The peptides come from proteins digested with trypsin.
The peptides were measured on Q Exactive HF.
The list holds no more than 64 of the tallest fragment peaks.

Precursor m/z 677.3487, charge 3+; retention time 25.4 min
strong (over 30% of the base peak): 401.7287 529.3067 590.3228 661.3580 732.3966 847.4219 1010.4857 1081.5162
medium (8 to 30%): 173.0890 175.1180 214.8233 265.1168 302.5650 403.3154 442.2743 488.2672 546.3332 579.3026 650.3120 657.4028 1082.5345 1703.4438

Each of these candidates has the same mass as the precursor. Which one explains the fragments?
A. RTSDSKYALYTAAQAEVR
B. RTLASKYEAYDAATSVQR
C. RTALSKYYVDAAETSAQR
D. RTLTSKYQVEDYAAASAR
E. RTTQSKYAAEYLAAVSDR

Answer: B
Matched b and y ions by option: 1 for A, 10 for B, 4 for C, 1 for D and 2 for E.

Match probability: 99%
Labelled peaks:
- y1, 175.1180
- y5, 590.3228
- y6, 661.3580
- y7, 732.3966
- y8, 847.4219
- y9, 1010.4857
- y10, 1081.5162
- b4, 442.2743
- b5, 529.3067
- b6, 657.4028
- b7-H2O 2+, 401.7287